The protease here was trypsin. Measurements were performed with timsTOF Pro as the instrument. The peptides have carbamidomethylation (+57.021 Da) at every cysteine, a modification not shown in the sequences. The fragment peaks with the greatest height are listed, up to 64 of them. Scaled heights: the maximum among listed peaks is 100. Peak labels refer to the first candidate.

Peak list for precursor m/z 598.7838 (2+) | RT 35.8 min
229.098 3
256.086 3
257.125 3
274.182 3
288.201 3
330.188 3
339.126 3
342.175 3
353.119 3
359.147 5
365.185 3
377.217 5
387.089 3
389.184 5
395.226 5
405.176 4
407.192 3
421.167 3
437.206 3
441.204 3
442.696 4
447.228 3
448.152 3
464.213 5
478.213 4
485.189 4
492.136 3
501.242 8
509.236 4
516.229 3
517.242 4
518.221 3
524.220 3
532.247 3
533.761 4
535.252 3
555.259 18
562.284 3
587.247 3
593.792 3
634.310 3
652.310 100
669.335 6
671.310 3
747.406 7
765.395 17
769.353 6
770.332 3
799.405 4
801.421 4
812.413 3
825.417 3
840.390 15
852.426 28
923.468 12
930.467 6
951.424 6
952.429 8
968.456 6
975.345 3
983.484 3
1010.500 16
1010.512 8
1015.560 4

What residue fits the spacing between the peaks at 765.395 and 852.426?
Between the peaks lies a gap of 87.031, matching serine (S), for which the residue mass is 87.032.

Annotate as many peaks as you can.
395.23,y_3
555.26,y_4
652.31,y_5
765.40,y_6
852.43,y_7
923.47,y_8
1010.50,y_9
377.22,y_3-H2O

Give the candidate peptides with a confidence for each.
GESASLPCTFK - 99%

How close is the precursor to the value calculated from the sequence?
-1.1 ppm, based on a calculated m/z of 598.7844.